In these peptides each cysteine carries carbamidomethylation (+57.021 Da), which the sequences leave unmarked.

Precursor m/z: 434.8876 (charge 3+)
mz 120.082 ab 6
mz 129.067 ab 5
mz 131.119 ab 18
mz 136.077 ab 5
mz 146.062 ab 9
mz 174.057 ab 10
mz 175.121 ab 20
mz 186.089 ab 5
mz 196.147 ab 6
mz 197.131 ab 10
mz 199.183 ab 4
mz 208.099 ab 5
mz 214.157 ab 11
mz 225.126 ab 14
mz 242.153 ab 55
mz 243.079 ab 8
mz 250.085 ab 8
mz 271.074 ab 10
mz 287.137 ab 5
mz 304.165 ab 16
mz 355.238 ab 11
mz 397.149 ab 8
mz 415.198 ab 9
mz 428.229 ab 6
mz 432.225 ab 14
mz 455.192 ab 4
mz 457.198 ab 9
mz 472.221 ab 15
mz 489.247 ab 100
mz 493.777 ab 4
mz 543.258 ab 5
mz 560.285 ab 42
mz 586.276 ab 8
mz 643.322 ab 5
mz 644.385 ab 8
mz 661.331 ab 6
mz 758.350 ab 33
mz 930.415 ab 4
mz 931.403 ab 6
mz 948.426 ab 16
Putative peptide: LQVWDTAGQER (prob. 99%)
PTMs: none; Molecular formula: C56H87N17O19; Precursor error: +3.5 ppm; Bond coverage: 7 of 10; Taxon: Homo sapiens; Observed mass: 1301.641 Da
Peaks accounted for:
175.121 → y1
304.165 → y2
432.225 → y3
489.247 → y4
560.285 → y5
661.331 → y6
242.153 → b2
287.137 → y2-NH3
415.198 → y3-NH3
472.221 → y4-NH3
543.258 → y5-NH3
643.322 → y6-H2O
758.350 → y7-H2O
225.126 → b2-NH3
214.157 → a2
129.067 → int. AG
186.089 → int. GQ

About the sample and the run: Taxonomy: Homo sapiens. Proteins were cut into peptides with trypsin. The fragments were produced by HCD.